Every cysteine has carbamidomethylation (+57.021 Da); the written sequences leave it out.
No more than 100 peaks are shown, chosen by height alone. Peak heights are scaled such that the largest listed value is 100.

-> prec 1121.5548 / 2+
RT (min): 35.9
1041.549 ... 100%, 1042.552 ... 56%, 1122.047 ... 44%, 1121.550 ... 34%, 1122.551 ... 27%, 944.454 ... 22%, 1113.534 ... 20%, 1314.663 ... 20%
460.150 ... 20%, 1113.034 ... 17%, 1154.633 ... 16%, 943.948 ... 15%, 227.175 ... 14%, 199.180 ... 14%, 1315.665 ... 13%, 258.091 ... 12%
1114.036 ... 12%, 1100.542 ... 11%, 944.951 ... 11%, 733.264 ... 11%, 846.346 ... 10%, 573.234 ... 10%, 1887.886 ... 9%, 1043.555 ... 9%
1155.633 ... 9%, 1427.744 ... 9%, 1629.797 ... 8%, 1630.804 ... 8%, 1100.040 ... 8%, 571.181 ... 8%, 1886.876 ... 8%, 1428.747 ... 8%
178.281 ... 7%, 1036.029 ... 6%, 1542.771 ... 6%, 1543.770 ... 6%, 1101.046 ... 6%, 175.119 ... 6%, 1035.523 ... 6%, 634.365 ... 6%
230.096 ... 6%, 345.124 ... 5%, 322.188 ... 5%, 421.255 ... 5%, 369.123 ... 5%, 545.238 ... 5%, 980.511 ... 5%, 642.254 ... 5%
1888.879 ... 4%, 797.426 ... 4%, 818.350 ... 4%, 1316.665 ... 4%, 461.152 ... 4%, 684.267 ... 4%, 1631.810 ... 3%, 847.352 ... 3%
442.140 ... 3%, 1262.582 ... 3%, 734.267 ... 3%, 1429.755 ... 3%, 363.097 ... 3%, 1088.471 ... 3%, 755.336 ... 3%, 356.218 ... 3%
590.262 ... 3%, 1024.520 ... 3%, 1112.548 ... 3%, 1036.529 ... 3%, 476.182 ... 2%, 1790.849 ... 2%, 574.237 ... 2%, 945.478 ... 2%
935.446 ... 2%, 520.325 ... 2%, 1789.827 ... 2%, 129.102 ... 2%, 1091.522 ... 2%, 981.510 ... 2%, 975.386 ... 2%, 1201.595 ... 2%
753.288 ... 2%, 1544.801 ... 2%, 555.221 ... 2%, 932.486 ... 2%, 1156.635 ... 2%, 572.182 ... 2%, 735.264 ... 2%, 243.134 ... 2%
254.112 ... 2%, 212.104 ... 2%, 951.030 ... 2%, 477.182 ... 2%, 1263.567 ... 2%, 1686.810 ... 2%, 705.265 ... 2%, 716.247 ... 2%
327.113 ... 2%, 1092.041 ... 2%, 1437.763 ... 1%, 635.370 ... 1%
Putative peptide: ILEPCSDLCIPFYNVVFR, confident, 99%
Modified residues: only the fixed ones | Precursor error: -0.5 ppm | Bonds covered: 15 of 17 | Observed mass: 2241.095 Da | Order not fixed by the main ion series: P11-F12
Peak identities: {"175.119": "y1", "199.180": "a2", "227.175": "b2", "230.096": "int. PC-CO", "243.134": "int. LE", "258.091": "int. PC", "322.188": "y2", "327.113": "int. PCS-H2O", "345.124": "int. PCS", "356.218": "b3", "363.097": "int. CSD", "421.255": "y3", "460.150": "int. PCSD", "461.152": "int. PCSD 13C", "476.182": "int. CSDL", "520.325": "y4", "573.234": "int. PCSDL", "574.237": "int. PCSDL 13C", "634.365": "y5", "635.370": "y5 13C", "733.264": "int. PCSDLC", "734.267": "int. PCSDLC 13C", "735.264": "int. PCSDLC 13C2", "797.426": "y6", "935.446": "y15-NH3 2+", "943.948": "y15 2+", "944.454": "y15 2+ 13C", "944.951": "y15 2+ 13C2", "1024.520": "y8-NH3", "1041.549": "y8", "1042.552": "y8 13C", "1043.555": "y8 13C2", "1088.471": "b9", "1112.548": "p-H2O 2+", "1113.034": "p-NH3 2+", "1113.534": "p-NH3 2+ 13C", "1114.036": "p-NH3 2+ 13C2", "1121.550": "p 2+", "1122.047": "p 2+ 13C", "1122.551": "p 2+ 13C2", "1154.633": "y9", "1155.633": "y9 13C", "1156.635": "y9 13C2", "1314.663": "y10", "1315.665": "y10 13C", "1316.665": "y10 13C2", "1427.744": "y11", "1428.747": "y11 13C", "1429.755": "y11 13C2", "1542.771": "y12", "1543.770": "y12 13C", "1629.797": "y13", "1630.804": "y13 13C", "1631.810": "y13 13C2", "1789.827": "y14", "1886.876": "y15", "1887.886": "y15 13C", "1888.879": "y15 13C2"}

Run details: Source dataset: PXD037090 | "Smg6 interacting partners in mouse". Species: Mus musculus. Sample conditions: material: chromatoid body from testis; genotype: control (Smg6 floxed, Ngn3-Cre negative); extract: DDX4 immunoprecipitation (chromatoid body isolation). Proteins were subjected to digestion with trypsin. Instrument: LTQ Orbitrap Elite (fragmentation by HCD).